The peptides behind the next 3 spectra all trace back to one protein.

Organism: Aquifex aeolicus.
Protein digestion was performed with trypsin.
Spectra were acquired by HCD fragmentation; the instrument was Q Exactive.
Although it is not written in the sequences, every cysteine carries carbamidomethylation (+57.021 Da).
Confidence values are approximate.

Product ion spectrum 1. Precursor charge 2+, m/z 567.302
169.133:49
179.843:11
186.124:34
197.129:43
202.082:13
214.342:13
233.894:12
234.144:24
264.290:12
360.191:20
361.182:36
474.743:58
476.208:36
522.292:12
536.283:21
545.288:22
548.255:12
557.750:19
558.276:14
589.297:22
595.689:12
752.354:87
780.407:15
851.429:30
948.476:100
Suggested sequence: GKPVYLN[+0.9840]GER (confidence 99%)
What each peak is: 169.133 is internal PV-CO, 186.124 is b2, 197.129 is internal PV, 360.191 is internal PVY, 361.182 is y3, 474.743 is y8^2, 476.208 is y4, 589.297 is y5, 752.354 is y6, 851.429 is y7, 948.476 is y8

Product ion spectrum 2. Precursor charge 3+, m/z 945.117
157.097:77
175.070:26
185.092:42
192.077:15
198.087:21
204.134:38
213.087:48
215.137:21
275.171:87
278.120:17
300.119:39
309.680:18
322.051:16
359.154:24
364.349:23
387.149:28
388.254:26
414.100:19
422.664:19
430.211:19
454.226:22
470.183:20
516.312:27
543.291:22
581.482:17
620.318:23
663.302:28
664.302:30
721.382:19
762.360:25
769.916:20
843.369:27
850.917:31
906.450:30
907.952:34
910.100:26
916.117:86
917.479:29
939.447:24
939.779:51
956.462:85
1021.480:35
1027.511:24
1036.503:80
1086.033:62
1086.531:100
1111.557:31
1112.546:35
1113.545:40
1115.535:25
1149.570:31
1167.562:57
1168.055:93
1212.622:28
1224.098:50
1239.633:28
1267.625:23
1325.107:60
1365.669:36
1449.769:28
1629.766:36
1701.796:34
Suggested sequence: SPN[+0.9840]SLYVEELATYSEKDQFDQIAGK (confidence 99%)
What each peak is: 157.097 is a2, 185.092 is b2, 204.134 is y2, 213.087 is internal PN[+0.9840], 275.171 is y3, 300.119 is b3, 359.154 is a4, 387.149 is b4, 388.254 is y4, 516.312 is y5, 663.302 is b6, 762.360 is b7, 850.917 is y15^2, 906.450 is y8, 939.447 is p-NH3^3, 939.779 is p-NH3^3 M+1, 1021.480 is y9, 1036.503 is y18^2, 1086.033 is y19^2, 1086.531 is y19^2 M+1, 1115.535 is b10-H2O, 1149.570 is y10, 1167.562 is y20^2, 1168.055 is y20^2 M+1, 1224.098 is y21^2, 1267.625 is y22^2, 1325.107 is y23^2, 1365.669 is y12, 1629.766 is y14

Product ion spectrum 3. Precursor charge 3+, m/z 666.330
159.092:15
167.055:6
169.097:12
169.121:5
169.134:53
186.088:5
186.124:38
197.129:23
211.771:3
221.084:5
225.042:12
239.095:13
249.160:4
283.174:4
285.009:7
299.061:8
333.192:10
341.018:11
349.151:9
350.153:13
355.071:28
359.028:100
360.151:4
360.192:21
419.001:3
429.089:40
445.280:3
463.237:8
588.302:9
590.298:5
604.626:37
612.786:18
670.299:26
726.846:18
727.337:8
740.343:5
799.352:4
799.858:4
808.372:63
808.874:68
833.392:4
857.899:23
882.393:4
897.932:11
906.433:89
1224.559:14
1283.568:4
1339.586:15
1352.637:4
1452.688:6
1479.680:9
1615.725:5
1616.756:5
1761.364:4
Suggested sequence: GKPVYLN[+0.9840]GERYEEQWK (confidence 99%)
What each peak is: 159.092 is imm. W, 169.097 is b2-NH3, 169.134 is internal PV-CO, 186.124 is b2, 197.129 is internal PV, 283.174 is b3, 333.192 is y2, 360.192 is internal PVY, 588.302 is internal PVYLN[+0.9840], 590.298 is y4, 604.626 is y14^3, 612.786 is y9^2, 670.299 is y10^2, 726.846 is y11^2, 799.352 is y12-H2O^2, 799.858 is y12-NH3^2, 808.372 is y12^2, 808.874 is y12^2 M+1, 857.899 is y13^2, 882.393 is y6, 897.932 is y14-NH3^2, 906.433 is y14^2, 1224.559 is y9, 1339.586 is y10, 1452.688 is y11, 1615.725 is y12

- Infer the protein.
  Argininosuccinate synthase (argG, O67213).

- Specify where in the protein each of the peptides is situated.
  GKPVYLNGER (225-234), GKPVYLNGERYEEQWK (225-240), SPNSLYVEELATYSEKDQFDQIAGK (357-381).

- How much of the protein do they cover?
  Coverage: 41 of 401 residues, 10%.